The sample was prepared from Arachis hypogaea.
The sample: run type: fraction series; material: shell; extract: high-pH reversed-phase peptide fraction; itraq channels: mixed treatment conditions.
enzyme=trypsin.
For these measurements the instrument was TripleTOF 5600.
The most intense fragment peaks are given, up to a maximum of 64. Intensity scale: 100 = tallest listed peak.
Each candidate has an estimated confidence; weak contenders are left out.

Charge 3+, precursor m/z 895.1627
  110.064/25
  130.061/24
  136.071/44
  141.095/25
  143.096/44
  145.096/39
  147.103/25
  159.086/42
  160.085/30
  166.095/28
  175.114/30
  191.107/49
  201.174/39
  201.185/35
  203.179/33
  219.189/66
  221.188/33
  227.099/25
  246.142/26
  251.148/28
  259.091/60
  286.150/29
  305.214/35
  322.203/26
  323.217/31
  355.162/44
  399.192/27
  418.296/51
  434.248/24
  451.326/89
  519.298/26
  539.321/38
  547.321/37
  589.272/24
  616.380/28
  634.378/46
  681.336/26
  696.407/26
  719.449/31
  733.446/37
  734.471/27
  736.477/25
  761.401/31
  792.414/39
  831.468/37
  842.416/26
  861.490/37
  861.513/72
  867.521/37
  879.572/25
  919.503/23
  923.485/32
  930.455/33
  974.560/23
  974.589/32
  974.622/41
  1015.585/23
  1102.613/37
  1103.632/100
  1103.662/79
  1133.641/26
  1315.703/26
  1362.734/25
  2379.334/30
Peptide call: (itraq8)-IESVQLEPEQTWTAVQHLSIA
Reliability: high
PTMs: an iTRAQ 8-plex tag on the N-terminus
Formula: C113[13C]7H191N30[15N]O38
Precursor error: +18.3 ppm
Matched intensity: 15%
Bonds covered: 6 of 20
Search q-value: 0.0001
Protein: glucose-6-phosphate 1-epimerase (Ahy_Scaffold1g106747, A0A444WRX1)
Location: 293-313
Protein's organism: Arachis hypogaea
Stretches of unproven order: E2-S3, P8-A21
Peaks accounted for: 418.296 -> b(1); 634.378 -> b(3); 733.446 -> b(4); 861.490 -> b(5); 974.589 -> b(6); 1103.632 -> b(7); 305.214 -> tag ion